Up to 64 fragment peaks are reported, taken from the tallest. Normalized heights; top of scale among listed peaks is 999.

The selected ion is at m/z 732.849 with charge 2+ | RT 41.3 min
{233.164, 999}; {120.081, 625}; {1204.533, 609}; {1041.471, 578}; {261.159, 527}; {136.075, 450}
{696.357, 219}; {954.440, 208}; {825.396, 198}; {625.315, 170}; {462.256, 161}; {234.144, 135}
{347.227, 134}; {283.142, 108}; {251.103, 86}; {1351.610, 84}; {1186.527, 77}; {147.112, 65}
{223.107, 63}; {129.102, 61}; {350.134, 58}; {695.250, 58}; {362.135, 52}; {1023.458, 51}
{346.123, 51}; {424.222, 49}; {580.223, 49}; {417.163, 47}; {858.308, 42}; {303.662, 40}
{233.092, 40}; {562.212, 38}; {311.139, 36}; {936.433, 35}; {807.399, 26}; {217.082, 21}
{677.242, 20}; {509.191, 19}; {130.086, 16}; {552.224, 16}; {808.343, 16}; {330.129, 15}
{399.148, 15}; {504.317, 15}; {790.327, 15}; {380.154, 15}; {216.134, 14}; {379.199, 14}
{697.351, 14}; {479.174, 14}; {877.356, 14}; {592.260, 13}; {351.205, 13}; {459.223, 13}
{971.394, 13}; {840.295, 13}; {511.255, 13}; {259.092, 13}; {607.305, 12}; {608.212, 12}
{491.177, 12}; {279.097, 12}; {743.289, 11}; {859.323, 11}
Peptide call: LFYSEEAYDLSK, very strong
Formula: C68H97N13O23
Monoisotopic mass: 1463.6820 Da
Observed mass: 1463.683 Da
Residues whose order the peaks leave open: none
Fragment annotation:
{233.164, 999} [a2]; {120.081, 625} [F immonium]; {1204.533, 609} [y10]; {1041.471, 578} [y9]; {261.159, 527} [b2]; {136.075, 450} [Y immonium]
{696.357, 219} [y6]; {954.440, 208} [y8]; {825.396, 198} [y7]; {625.315, 170} [y5]; {462.256, 161} [y4]; {234.144, 135} [y2]
{347.227, 134} [y3]; {283.142, 108} [int(FY-CO)]; {251.103, 86} [int(YS)]; {1351.610, 84} [y11]; {1186.527, 77} [y10-H2O]; {147.112, 65} [y1]
{223.107, 63} [int(YS-CO)]; {129.102, 61} [y1-H2O]; {350.134, 58} [int(AYD)]; {695.250, 58} [none]; {362.135, 52} [none]; {1023.458, 51} [y9-H2O]
{346.123, 51} [int(SEE)]; {424.222, 49} [b3]; {580.223, 49} [none]; {417.163, 47} [int(SEEA)]; {858.308, 42} [none]; {303.662, 40} [none]
{233.092, 40} [int(YS-H2O)]; {562.212, 38} [none]; {311.139, 36} [int(FY)]; {936.433, 35} [y8-H2O]; {807.399, 26} [none]; {217.082, 21} [int(SE)]
{677.242, 20} [none]; {509.191, 19} [none]; {130.086, 16} [y1-NH3]; {552.224, 16} [none]; {808.343, 16} [none]; {330.129, 15} [int(EEA)]
{399.148, 15} [none]; {504.317, 15} [none]; {790.327, 15} [none]; {380.154, 15} [none]; {216.134, 14} [y2-H2O]; {379.199, 14} [none]
{697.351, 14} [none]; {479.174, 14} [int(EAYD)]; {877.356, 14} [none]; {592.260, 13} [none]; {351.205, 13} [none]; {459.223, 13} [none]
{971.394, 13} [none]; {840.295, 13} [none]; {511.255, 13} [b4]; {259.092, 13} [int(EE)]; {607.305, 12} [y5-H2O]; {608.212, 12} [none]
{491.177, 12} [none]; {279.097, 12} [int(YD)]; {743.289, 11} [none]; {859.323, 11} [none]

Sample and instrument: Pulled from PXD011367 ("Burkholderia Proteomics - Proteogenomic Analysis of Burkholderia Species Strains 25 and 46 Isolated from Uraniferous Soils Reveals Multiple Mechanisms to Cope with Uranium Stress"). Origin (species): Burkholderia sp. H5.7(2011). Experimental condition: strain: SRS-46; genome: SAMN08567954; material: cells; treatment: untreated (no uranium); dose: 0 µM uranium; time: 1 day; medium: 4 M medium with 0.04% yeast extract. Proteins were subjected to digestion with trypsin. The measurements were made on Q Exactive.